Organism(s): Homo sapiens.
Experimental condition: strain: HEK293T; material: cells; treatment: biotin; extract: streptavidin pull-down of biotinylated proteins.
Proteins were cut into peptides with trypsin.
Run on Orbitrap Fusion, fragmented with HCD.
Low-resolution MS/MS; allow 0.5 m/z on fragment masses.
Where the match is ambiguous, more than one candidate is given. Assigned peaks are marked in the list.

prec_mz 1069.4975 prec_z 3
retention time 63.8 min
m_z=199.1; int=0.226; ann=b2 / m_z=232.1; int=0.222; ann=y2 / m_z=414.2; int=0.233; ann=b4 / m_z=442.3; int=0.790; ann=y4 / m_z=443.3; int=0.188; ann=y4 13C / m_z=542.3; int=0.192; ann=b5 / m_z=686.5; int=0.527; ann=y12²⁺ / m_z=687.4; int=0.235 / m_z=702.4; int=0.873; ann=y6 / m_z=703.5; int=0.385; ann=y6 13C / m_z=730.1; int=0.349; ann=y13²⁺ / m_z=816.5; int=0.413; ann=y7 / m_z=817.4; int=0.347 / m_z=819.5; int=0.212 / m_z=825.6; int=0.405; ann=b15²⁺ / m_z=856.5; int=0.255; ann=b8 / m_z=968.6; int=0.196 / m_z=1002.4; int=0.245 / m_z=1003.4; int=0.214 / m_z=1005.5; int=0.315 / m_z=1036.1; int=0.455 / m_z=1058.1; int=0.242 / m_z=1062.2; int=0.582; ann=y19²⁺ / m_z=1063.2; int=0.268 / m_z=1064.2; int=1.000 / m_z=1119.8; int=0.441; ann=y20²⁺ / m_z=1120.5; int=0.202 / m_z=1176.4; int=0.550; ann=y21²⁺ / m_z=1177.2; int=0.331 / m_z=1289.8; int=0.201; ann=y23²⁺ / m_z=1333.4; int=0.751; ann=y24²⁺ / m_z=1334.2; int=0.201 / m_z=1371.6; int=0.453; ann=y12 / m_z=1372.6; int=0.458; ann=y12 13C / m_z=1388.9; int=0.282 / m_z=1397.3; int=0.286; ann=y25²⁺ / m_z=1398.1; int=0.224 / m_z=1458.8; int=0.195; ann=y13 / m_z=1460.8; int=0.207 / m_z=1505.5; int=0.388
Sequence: TPSQQSNILDNGQEDVSPSGQWNPYPLGR with a sodium ion in place of a proton (+21.982 Da); the site is not settled (good)
Source protein: Leucine-rich repeat-containing protein 7 (LRRC7, Q96NW7)
Residues: 1333-1361
Protein's organism: Homo sapiens
Observed mass: 3205.471 Da